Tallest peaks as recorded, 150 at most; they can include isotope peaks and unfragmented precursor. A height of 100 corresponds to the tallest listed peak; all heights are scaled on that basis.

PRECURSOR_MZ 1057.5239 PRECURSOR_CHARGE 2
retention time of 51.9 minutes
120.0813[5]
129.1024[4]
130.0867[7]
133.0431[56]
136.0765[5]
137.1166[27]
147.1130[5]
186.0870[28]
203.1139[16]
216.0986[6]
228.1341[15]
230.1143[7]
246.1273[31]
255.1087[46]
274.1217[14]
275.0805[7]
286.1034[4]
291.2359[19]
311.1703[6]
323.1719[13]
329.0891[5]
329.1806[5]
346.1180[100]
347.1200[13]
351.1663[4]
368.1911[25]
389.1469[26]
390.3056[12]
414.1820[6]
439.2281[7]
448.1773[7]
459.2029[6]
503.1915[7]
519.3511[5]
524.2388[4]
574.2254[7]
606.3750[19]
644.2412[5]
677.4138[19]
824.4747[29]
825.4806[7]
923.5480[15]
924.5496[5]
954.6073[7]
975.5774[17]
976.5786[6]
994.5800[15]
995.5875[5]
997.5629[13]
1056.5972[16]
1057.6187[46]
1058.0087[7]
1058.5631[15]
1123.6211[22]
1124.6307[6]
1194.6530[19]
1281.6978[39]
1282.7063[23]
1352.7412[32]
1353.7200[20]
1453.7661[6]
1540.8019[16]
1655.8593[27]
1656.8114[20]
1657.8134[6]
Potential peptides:
#1 ANC(cam)IDSTASAEAVFASEVK(+8)K(+8) 0.99
Modifications: carbamidomethylation on C3, a heavy SILAC label on K19 and a heavy SILAC label on K20 | Theoretical neutral mass: 2113.0332 Da | Explained intensity: 65% | Taxon: Homo sapiens | Order not fixed by the main ion series: A1-N2
Fragment assignments:
120.0813 imm F
133.0431 imm C(cam)
137.1166 y1-H2O
186.0870 b2
230.1143 int(ASA)
246.1273 int(C(cam)I-CO)
274.1217 int(C(cam)I)
275.0805 int(NC(cam))
291.2359 y2
329.0891 b3-NH3
346.1180 b3
347.1200 b3 isotope
389.1469 int(C(cam)ID)
390.3056 y3
459.2029 b4
503.1915 int(NC(cam)ID)
519.3511 y4
574.2254 b5
606.3750 y5
644.2412 b6-NH3
677.4138 y6
824.4747 y7
825.4806 y7 isotope
923.5480 y8
924.5496 y8 isotope
994.5800 y9
995.5875 y9 isotope
1123.6211 y10
1124.6307 y10 isotope
1194.6530 y11
1281.6978 y12
1282.7063 y12 isotope
1352.7412 y13
1453.7661 y14
1540.8019 y15
1655.8593 y16

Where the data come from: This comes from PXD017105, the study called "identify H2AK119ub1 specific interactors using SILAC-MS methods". Sample origin: Homo sapiens. Protease used: trypsin. Precursors were fragmented using HCD; instrument: Q Exactive.